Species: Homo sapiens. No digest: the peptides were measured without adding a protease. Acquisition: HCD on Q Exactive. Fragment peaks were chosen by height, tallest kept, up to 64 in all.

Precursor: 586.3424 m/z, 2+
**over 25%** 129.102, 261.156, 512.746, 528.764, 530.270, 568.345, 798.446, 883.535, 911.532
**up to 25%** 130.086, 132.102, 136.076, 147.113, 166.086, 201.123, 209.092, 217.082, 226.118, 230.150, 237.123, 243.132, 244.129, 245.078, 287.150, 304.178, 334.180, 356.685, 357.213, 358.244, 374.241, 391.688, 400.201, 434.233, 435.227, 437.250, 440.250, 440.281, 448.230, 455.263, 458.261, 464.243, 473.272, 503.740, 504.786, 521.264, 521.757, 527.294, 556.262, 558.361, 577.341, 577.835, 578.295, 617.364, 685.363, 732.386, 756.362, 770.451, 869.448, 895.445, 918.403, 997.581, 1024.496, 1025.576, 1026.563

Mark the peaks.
[(147.113, "y1"), (261.156, "y2"), (374.241, "y3"), (527.294, "b4"), (685.363, "b6"), (798.446, "b7"), (911.532, "b8"), (1025.576, "b9"), (129.102, "y1-H2O"), (130.086, "y1-NH3"), (244.129, "y2-NH3"), (357.213, "y3-NH3"), (334.180, "b6-H2O 2+"), (770.451, "a7"), (883.535, "a8"), (997.581, "a9"), (577.341, "precursor-H2O 2+"), (577.835, "precursor-NH3 2+")]

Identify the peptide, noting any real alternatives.
- RLQETGLLNK (confidence 99%)

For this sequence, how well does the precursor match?
The error is -1.6 ppm relative to the theoretical m/z of 586.3433.

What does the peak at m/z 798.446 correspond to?
The signal at m/z 798.446 is annotated b7: the first 7 residues (RLQETGL), charge 1+.

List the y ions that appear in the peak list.
y1, y2 and y3.

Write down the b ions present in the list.
b4, b6, b7, b8 and b9.